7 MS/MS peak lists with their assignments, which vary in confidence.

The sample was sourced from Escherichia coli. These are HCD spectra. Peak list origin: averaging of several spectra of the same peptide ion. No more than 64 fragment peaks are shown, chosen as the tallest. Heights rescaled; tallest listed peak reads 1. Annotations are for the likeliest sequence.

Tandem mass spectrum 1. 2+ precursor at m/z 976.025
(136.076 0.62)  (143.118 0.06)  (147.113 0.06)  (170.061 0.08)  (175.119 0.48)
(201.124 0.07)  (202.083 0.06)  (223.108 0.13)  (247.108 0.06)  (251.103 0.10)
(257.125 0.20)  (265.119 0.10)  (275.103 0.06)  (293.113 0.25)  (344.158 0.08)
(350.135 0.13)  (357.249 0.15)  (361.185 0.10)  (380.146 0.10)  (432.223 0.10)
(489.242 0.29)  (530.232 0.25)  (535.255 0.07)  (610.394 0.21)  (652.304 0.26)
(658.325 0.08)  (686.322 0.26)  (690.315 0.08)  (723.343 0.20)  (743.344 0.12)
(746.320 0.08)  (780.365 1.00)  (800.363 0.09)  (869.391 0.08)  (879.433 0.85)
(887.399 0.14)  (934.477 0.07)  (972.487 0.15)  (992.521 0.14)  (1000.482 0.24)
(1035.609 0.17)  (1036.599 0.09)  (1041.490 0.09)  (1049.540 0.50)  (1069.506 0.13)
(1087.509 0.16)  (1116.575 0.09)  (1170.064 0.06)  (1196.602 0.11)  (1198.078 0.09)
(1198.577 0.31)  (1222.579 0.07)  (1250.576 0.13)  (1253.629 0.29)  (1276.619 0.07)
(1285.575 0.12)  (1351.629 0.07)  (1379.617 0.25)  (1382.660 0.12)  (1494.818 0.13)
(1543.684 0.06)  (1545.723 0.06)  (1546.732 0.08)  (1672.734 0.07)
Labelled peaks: 147.11: y1, 357.25: y3, 610.39: y6, 1035.61: y10, 1494.82: y15, 257.13: b3, 136.08: immonium Y, 1036.60: y10 iso1
Best match: AGQISPGYAAPWAAPGVPLK
How sure: 90%
Molecular formula: C92H139N23O24
Theoretical neutral mass: 1950.0363 Da
Bonds covered: 6 of 19
Species: Escherichia coli

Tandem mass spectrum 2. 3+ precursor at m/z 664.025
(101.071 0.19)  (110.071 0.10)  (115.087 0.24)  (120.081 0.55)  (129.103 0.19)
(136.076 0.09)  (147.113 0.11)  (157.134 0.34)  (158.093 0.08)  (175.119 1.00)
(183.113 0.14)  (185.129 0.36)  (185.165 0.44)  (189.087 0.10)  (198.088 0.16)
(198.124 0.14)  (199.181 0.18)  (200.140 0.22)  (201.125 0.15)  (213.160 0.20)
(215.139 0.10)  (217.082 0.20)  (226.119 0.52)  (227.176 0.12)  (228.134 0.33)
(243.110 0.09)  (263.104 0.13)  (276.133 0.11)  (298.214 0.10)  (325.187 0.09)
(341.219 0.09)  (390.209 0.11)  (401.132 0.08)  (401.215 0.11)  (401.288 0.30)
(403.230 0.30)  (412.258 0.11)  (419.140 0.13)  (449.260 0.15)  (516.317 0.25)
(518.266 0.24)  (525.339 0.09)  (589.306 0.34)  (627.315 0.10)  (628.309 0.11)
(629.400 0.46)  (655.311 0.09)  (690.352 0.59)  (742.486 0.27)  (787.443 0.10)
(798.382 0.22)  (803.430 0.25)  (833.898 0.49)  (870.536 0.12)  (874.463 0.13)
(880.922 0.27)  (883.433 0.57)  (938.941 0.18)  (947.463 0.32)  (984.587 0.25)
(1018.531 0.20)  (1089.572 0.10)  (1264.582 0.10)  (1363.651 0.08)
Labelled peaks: 175.12: y1, 390.21: y3, 518.27: y4, 589.31: y5, 690.35: y6, 803.43: y7, 874.46: y8, 1018.53: y10, 1089.57: y11, 185.13: b2, 298.21: b3, 158.09: y1-NH3, 157.13: a2, 101.07: immonium Q, 120.08: immonium F
Best match: ALLN(deam)IFDIAGSALTAQSQR
How sure: 99%
Molecular formula: C87H144N24O29
Theoretical neutral mass: 1989.0531 Da
Bonds covered: 11 of 18
Species: Escherichia coli

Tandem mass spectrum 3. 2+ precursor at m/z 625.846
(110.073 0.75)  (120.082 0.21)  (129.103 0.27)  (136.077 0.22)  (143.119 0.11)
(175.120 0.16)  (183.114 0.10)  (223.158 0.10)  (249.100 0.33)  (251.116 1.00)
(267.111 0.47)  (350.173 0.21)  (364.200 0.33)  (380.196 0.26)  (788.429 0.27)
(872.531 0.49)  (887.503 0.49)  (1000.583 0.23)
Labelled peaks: 175.12: y1, 788.43: y7, 887.50: y8, 1000.58: y9, 251.12: b2, 364.20: b3, 110.07: immonium H
Best match: (ac)-AHIVTLNTPSR
How sure: 90%
Molecular formula: C54H91N17O17
Theoretical neutral mass: 1249.6779 Da
Bonds covered: 4 of 10
Species: Escherichia coli

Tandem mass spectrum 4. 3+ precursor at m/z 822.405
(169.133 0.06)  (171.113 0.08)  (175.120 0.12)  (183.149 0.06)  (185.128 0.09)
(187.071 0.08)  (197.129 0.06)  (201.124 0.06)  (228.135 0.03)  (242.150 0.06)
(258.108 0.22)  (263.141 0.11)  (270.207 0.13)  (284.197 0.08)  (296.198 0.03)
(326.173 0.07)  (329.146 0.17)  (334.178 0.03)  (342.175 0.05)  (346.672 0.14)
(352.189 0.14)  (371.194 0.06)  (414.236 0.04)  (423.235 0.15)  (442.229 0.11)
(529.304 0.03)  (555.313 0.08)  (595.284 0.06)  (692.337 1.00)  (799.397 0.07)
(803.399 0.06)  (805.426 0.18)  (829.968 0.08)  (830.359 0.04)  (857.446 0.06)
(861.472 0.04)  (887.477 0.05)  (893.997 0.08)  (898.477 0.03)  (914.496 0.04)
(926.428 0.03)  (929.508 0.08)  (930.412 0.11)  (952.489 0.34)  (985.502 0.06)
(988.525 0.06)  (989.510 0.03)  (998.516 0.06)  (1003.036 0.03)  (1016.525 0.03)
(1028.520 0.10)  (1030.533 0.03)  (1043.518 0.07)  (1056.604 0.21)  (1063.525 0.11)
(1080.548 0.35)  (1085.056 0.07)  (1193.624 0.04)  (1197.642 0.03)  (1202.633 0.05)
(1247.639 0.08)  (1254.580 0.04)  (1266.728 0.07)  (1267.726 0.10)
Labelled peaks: 175.12: y1, 423.24: y3, 595.28: y5, 692.34: y6, 346.67: y6++, 805.43: y7, 952.49: y8, 1080.55: y9, 1193.62: y10, 187.07: b2, 258.11: b3, 329.15: b4, 442.23: b5, 555.31: b6, 1043.52: b10, 1063.53: y9-NH3, 1254.58: b12-H2O, 414.24: a5, 185.13: internal AL, 228.14: internal NI, 242.15: internal IQ, 371.19: internal DAAL
Best match: ADAALLDEMIN(deam)NIQFIPGDFTR
How sure: 55%
Other candidates: ADAALLDEMINN(deam)IQFIPGDFTR (45%)
Same sequence; the site is what is uncertain.
Species: Escherichia coli

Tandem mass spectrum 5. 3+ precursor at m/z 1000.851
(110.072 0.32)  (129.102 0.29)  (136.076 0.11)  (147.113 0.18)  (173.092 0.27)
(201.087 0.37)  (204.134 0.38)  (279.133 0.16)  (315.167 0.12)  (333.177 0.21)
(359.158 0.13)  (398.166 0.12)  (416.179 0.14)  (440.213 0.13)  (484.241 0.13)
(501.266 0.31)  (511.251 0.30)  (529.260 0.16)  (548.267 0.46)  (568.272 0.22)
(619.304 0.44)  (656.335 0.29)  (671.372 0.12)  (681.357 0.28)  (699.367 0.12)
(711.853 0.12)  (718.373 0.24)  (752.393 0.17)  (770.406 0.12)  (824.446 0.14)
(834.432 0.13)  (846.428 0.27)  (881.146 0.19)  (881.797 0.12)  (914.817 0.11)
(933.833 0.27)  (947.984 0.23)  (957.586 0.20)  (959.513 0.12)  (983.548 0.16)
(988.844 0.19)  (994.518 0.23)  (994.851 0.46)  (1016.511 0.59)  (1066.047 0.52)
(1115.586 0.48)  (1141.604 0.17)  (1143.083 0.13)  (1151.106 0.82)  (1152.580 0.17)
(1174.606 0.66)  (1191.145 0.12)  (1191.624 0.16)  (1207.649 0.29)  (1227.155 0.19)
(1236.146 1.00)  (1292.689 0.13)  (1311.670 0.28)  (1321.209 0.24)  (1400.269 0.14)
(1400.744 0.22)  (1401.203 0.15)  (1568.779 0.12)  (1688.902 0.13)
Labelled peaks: 147.11: y1, 204.13: y2, 333.18: y3, 548.27: y5, 619.30: y6, 718.37: y7, 846.43: y8, 959.51: y9, 1174.61: y12, 1311.67: y13, 656.34: y13++, 1568.78: y15, 1400.74: y28++, 201.09: b2, 359.16: b4, 416.18: b5, 529.26: b6, 699.37: b8, 770.41: b9, 1191.62: b24++, 1227.16: b25++, 129.10: y1-H2O, 315.17: y3-H2O, 711.85: y14-NH3++, 1143.08: y22-NH3++, 398.17: b5-H2O, 511.25: b6-H2O, 568.27: b7-H2O, 681.36: b8-H2O, 752.39: b9-H2O, 173.09: a2, 501.27: a6, 671.37: a8, 994.85: precursor-H2O+++, 110.07: immonium H
Best match: AEGTGLGLAVVHN(deam)IVEQHGGTIQVASQEGK
How sure: 99%
Molecular formula: C128H210N38O45
Theoretical neutral mass: 2999.5312 Da
Bonds covered: 17 of 29
Species: Escherichia coli

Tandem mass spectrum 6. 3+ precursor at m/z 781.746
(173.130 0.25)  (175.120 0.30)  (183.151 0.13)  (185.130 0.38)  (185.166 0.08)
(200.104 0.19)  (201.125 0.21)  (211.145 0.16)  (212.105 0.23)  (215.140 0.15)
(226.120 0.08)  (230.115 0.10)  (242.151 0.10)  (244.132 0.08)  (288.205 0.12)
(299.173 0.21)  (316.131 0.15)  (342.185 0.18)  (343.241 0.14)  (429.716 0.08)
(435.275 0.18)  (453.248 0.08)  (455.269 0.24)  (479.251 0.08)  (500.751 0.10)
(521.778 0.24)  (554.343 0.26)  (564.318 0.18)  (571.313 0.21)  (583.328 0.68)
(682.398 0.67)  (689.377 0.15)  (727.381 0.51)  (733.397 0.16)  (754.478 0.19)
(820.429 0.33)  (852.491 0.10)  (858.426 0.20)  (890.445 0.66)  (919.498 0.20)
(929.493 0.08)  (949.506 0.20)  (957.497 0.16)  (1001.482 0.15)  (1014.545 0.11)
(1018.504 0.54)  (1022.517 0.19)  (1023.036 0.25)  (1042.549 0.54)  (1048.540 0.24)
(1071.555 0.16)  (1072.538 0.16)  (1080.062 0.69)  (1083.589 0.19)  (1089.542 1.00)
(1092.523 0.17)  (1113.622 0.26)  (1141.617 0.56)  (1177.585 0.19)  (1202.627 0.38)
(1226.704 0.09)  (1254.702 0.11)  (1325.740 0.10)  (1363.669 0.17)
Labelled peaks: 175.12: y1, 288.21: y2, 435.28: y3, 564.32: y4, 727.38: y5, 890.45: y6, 1018.50: y7, 1089.54: y8, 1202.63: y9, 949.51: y16++, 1023.04: y17++, 1080.06: y18++, 185.13: b2, 299.17: b3, 689.38: b6, 1042.55: b10, 521.78: b10++, 1141.62: b11, 571.31: b11++, 1254.70: b12, 1325.74: b13, 1001.48: y7-NH3, 500.75: y7-H2O++, 1014.55: a10, 1113.62: a11, 1226.70: a12, 200.10: internal AQ, 226.12: internal PAG, 453.25: internal PAGQV
Best match: AINFSRPAGQVIAQYYEFLR
How sure: 99%
Molecular formula: C109H163N29O29
Theoretical neutral mass: 2342.2172 Da
Bonds covered: 14 of 19

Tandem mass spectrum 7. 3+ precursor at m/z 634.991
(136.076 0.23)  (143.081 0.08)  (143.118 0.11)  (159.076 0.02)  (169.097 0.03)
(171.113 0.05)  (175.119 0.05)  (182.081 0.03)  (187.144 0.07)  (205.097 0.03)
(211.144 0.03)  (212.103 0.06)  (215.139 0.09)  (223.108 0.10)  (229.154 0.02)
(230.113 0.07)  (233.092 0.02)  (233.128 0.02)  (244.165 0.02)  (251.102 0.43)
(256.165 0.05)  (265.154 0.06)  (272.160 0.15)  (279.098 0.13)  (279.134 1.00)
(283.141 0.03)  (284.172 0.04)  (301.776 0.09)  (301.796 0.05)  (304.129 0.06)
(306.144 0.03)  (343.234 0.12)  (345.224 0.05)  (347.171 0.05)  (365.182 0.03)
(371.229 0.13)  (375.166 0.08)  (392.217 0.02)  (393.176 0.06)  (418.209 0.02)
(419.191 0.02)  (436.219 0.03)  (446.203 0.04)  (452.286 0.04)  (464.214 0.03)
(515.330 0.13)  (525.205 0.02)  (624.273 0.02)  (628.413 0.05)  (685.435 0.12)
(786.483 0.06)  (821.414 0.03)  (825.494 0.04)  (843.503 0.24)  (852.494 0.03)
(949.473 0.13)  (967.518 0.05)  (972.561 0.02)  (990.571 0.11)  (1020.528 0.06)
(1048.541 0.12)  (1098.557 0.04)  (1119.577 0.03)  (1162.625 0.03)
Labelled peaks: 182.08: y1, 279.13: y2, 392.22: y3, 143.08: b2, 230.11: b3, 393.18: b4, 464.21: b5, 212.10: b3-H2O, 375.17: b4-H2O, 446.20: b5-H2O, 365.18: a4, 436.22: a5, 419.19: internal SYAP, 136.08: immonium Y
Best match: AASYAPTLISHGDQVLPY
How sure: 90%
Molecular formula: C87H131N21O27
Theoretical neutral mass: 1901.9523 Da
Bonds covered: 7 of 17
Species: Escherichia coli